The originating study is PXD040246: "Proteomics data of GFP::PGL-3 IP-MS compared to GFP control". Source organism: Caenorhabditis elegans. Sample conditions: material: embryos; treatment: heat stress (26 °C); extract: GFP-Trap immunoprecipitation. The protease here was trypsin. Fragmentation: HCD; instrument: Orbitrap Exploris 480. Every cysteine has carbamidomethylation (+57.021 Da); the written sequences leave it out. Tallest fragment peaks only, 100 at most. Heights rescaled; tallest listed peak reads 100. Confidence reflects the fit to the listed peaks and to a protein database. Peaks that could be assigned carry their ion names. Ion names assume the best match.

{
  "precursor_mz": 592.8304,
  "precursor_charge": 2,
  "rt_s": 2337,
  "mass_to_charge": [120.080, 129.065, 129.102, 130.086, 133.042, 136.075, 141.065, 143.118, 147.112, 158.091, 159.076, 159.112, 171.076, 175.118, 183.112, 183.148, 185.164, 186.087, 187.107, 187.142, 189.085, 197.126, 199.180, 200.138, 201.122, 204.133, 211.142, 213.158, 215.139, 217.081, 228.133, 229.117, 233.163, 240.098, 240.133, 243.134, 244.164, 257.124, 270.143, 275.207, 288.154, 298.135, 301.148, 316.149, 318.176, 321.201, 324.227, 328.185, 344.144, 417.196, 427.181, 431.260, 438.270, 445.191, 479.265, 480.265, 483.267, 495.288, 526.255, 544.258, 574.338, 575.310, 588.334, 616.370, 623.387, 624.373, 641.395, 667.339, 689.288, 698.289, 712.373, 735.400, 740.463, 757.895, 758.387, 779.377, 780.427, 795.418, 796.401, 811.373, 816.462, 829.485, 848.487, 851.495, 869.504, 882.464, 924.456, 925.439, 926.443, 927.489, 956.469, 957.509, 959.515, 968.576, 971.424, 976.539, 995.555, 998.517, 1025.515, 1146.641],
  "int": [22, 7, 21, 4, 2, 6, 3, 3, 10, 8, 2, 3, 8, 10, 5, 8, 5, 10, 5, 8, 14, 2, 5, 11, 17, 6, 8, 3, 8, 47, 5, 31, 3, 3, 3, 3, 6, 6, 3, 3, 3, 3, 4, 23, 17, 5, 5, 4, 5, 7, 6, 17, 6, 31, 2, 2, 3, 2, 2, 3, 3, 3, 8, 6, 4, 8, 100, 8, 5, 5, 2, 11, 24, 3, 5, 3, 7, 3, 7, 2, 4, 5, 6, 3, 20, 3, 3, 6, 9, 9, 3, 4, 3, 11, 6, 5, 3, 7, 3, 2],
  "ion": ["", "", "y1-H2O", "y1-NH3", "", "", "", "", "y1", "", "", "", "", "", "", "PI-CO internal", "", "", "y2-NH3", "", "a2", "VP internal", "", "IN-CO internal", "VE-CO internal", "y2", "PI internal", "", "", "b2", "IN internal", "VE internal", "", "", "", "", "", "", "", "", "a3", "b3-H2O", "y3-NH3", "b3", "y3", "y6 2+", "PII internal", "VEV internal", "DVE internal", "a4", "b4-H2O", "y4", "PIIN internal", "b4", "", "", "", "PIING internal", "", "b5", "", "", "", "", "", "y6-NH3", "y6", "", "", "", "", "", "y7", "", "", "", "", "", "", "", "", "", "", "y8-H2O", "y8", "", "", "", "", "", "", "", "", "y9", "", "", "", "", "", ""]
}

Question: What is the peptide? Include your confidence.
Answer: TDVEVPIINGK (0.99)

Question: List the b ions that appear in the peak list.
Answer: b2, b3, b4 and b5.

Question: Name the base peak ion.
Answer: m/z 641.395 is due to y6, that is, the last 6 residues (PIINGK), charge 1+.